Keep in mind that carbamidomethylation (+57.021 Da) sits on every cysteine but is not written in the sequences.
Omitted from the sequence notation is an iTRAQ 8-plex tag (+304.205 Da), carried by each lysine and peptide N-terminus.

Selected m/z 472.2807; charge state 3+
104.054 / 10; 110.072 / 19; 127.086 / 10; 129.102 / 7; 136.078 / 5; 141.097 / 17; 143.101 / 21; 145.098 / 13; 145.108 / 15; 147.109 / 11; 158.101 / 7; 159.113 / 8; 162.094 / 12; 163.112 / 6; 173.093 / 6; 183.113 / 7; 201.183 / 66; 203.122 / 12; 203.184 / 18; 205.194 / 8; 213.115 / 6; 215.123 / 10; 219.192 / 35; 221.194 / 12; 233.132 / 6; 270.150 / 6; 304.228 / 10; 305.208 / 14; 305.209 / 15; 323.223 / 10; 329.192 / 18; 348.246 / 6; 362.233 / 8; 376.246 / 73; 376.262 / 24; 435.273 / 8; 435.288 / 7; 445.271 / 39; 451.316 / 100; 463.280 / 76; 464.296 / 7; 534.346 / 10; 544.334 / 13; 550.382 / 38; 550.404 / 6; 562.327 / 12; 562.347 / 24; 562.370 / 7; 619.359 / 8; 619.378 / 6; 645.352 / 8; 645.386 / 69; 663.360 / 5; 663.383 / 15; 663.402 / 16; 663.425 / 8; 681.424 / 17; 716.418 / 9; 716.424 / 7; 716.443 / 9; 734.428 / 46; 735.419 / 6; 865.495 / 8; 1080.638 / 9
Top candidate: ASVTAMVK (very strong, 99%)
PTMs: only the fixed ones | Precursor error: -19.2 ppm | Share of listed intensity explained: 52% | Cleavages seen: 7 of 7 | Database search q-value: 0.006 | Observed mass: 1413.820 Da
Peak annotations: M immonium at 104.05; TA-CO internal at 145.10; TA internal at 173.09; cleaved tag at 305.21; b1 at 376.25; a2 at 435.29; b2-H2O at 445.27; y1 at 451.32; b2 at 463.28; a3 at 534.35; b3-H2O at 544.33; y2 at 550.38; b3 at 562.35; b4-H2O at 645.39; b4 at 663.40; y3 at 681.42; b5-H2O at 716.42; b5 at 734.43

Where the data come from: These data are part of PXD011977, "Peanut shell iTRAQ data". The specimen is from Arachis hypogaea. The sample: run type: fraction series; material: shell; extract: high-pH reversed-phase peptide fraction; itraq channels: mixed treatment conditions. Proteins were cut into peptides with trypsin. These spectra were measured on TripleTOF 5600.